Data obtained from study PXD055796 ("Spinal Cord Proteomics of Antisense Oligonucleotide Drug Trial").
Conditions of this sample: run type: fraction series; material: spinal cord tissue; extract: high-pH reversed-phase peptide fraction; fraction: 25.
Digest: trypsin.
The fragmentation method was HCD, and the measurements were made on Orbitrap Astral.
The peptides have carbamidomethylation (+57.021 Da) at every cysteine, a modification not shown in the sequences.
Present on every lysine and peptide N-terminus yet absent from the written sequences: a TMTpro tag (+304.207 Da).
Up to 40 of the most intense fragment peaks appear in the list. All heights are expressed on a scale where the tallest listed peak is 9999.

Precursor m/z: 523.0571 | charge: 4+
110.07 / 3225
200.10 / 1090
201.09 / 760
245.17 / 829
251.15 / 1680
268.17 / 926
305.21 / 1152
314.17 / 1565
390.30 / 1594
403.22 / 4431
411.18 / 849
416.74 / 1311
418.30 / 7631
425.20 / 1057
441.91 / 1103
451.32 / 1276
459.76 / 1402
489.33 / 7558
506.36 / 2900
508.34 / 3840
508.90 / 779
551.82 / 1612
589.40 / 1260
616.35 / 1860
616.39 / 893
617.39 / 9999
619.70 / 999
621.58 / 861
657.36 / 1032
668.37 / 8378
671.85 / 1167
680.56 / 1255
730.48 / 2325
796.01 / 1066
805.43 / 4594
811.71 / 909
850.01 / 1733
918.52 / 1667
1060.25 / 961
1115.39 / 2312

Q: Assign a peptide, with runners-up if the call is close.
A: IAQLQEALLHCGK
Estimated confidence: confident
Could also be: none found

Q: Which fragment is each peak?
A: 451.32 y1, 508.34 y2, 668.37 y3, 805.43 y4, 403.22 y4++, 918.52 y5, 459.76 y5++, 551.82 y7++, 616.35 y8++, 418.30 b1, 489.33 b2, 617.39 b3, 730.48 b4, 671.85 y9-NH3++, 390.30 a1, 589.40 a3, 200.10 internal AQ, 201.09 internal EA, 251.15 internal LH, 314.17 internal EAL, 411.18 internal LHC, 110.07 imm. H, 305.21 intact tag

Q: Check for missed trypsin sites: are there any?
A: The peptide contains none.